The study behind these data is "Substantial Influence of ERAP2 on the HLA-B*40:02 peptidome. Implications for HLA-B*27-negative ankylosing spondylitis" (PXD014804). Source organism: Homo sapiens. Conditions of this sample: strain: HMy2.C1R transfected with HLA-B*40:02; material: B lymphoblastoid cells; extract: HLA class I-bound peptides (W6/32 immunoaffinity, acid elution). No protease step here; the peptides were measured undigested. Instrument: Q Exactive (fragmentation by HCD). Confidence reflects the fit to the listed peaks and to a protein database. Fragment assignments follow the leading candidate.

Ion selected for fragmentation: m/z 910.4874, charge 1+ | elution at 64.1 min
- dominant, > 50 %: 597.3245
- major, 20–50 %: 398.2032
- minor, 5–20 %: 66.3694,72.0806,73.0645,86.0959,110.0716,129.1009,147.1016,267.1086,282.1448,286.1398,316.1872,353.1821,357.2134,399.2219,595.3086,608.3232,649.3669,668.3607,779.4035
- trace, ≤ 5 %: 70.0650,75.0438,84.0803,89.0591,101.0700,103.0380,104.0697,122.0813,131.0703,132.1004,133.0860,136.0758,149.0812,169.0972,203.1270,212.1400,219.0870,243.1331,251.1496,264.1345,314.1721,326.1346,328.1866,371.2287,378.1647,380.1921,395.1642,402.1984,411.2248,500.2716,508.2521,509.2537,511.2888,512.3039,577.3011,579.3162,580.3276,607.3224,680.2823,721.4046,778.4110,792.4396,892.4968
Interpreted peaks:
* 132.1004 = y1 +L
* 316.1872 = y3 +PS
* 500.2716 = y5 +PS
* 597.3245 = y6 +P
* 668.3607 = y7 +A
* 243.1331 = b2 +LE
* 314.1721 = b3 +A
* 411.2248 = b4 +P
* 595.3086 = b6 +PS
* 579.3162 = y6-H2O
* 577.3011 = b6-H2O
* 169.0972 = int(AP)
* 264.1345 = int(PPS-H2O)
* 282.1448 = int(PPS)
* 353.1821 = int(APPS)
* 70.0650 = immonium P
* 86.0959 = immonium L/I
Match: LEAPPSPSL
ID confidence: 99%
Mods: none
Elemental formula: C41H67N9O14
Mass error: -0.7 ppm
Share of listed intensity explained: 45%
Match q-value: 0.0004
Taxon: Homo sapiens
Observed mass: 909.480 Da